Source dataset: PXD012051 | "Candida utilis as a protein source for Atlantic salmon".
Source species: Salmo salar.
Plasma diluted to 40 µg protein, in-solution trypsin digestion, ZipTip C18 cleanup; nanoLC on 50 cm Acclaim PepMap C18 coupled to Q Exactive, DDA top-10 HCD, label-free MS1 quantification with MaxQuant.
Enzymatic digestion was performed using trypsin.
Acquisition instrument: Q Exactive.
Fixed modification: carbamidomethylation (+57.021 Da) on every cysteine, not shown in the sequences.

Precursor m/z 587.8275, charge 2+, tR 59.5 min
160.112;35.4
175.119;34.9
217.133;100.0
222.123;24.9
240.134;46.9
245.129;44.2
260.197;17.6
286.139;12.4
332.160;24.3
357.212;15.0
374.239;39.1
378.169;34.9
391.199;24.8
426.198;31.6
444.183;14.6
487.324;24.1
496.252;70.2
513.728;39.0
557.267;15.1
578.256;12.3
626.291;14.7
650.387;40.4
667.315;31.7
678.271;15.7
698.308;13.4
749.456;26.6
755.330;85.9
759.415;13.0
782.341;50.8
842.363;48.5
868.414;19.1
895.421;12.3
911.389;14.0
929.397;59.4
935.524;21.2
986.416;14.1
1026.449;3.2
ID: [Gln->pyro-Glu]-QKGEVYINLK (confident, 99%)
Calculated mass: 1173.6394 Da
Error: +0.9 ppm
Matched intensity: 28%
Bond coverage: 6 of 9
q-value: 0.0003
Protein: Complement C3 (LOC106569365, A0A1S3LZ12)
Location: 943-952
Order not fixed by the main ion series: Q1-K2, G3-E4, L9-K10
Matched peaks:
240.134,b2
650.387,y5
374.239,y3
426.198,b4
749.456,y6
222.123,b2-H2O
391.199,YIN internal
487.324,y4
935.524,y8
260.197,y2
357.212,y3-NH3
286.139,GEV internal